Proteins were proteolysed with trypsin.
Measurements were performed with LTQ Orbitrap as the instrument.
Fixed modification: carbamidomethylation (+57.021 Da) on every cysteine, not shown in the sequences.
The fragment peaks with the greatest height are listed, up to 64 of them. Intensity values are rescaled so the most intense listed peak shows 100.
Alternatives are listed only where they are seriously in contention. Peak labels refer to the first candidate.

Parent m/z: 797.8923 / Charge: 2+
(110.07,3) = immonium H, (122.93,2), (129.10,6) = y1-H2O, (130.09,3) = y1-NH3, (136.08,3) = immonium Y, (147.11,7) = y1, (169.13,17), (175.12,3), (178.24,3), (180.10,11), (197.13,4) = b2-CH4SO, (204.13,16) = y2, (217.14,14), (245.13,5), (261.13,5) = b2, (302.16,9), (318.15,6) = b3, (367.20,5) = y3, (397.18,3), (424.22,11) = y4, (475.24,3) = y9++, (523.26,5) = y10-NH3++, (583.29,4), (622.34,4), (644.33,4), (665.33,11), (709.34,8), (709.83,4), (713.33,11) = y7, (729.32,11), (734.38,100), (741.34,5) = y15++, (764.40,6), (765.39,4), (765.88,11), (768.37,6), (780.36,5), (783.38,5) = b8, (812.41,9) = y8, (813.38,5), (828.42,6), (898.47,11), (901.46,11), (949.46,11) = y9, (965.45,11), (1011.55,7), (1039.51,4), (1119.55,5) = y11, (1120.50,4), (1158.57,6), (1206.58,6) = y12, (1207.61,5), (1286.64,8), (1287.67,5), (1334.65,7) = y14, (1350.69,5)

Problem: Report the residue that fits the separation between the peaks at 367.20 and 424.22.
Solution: For a gap of 57.02, the match is glycine (G), with residue mass 57.02.

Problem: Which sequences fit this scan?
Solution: {"LM[Oxidation]GASGIHVGTMGYGK": "firm"}